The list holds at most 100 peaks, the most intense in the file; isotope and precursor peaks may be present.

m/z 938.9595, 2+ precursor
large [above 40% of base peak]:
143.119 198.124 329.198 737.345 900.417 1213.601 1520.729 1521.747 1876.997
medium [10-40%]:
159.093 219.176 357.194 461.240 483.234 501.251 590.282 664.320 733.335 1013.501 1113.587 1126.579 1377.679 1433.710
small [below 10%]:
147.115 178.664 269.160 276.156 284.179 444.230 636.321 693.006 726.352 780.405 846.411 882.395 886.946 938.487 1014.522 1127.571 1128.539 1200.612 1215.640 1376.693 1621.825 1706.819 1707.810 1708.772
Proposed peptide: (cam)-LWSGYSLLYFEGQEK
ID confidence: high, 85%
Modifications: carbamidomethylation on the N-terminus | Calculated monoisotopic mass: 1875.9043 Da | Mass error: +0.1 ppm | Share of listed intensity explained: 70% | Backbone bonds with an ion: 13 of 14 | Protein: Collagen alpha-2(IV) chain (COL4A2, P08572) | Order not fixed by the main ion series: G12-Q13
Peaks accounted for: y1 at 147.115 | y2 at 276.156 | y4 at 461.240 | y5 at 590.282 | y6 at 737.345 | y7 at 900.417 | y8 at 1013.501 | y9 at 1126.579 | y10 at 1213.601 | y11 at 1376.693 | y12 at 1433.710 | y13 at 1520.729 | y14 at 1706.819 | b2 at 357.194 | b3 at 444.230 | b4 at 501.251 | b5 at 664.320 | y7-H2O at 882.395 | b4-H2O at 483.234 | b6-H2O at 733.335 | b7-H2O at 846.411 | a1 at 143.119 | a2 at 329.198 | a5 at 636.321 | imm(W) at 159.093 | y14 iso1 at 1707.810

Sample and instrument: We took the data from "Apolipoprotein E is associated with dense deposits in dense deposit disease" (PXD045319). Sampled organism(s): Homo sapiens. Recorded for this sample: material: laser-microdissected glomeruli (FFPE kidney biopsy); clinical group: C3 glomerulonephritis. For digestion, trypsin was used.